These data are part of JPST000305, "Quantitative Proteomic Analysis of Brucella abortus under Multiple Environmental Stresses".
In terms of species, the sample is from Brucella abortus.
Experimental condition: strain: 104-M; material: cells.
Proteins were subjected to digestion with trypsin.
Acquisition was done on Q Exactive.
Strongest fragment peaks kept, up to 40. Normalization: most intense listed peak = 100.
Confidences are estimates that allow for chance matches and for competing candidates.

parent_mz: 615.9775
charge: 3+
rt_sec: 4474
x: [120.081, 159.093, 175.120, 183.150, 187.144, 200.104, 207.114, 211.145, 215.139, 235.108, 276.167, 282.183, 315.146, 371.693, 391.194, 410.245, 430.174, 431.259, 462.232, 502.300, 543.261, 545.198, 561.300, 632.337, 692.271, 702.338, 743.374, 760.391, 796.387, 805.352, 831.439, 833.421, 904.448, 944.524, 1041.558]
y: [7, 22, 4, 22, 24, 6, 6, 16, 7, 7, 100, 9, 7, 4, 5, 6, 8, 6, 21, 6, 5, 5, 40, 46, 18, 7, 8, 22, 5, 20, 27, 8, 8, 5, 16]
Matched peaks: y1 +R (175.120), y2 +T (276.167), y3 +D (391.194), y4 +A (462.232), y5 +V (561.300), y6 +A (632.337), y7 +Q (760.391), y8 +A (831.439), y9 +L (944.524), y10 +P (1041.558), b5 (692.271), b6 +I (805.352), y7-17 (743.374), y7-18(2+) (371.693), a2 (235.108), IP-28 internal (183.150), AQ internal (200.104), IP internal (211.145), PLA internal (282.183), WQ internal (315.146), DWQ internal (430.174), WQDI internal (543.261), DWQD internal (545.198), F immonium (120.081), W immonium (159.093)
Proposed peptides:
#1 FDWQDIPLAQAVADTR: very high, 99%
Calculated mass: 1844.9057 Da; Precursor error: +2.7 ppm; Cleavages seen: 11 of 15; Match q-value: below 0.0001; Measured neutral mass: 1844.911 Da; Stretches of unproven order: F1-D5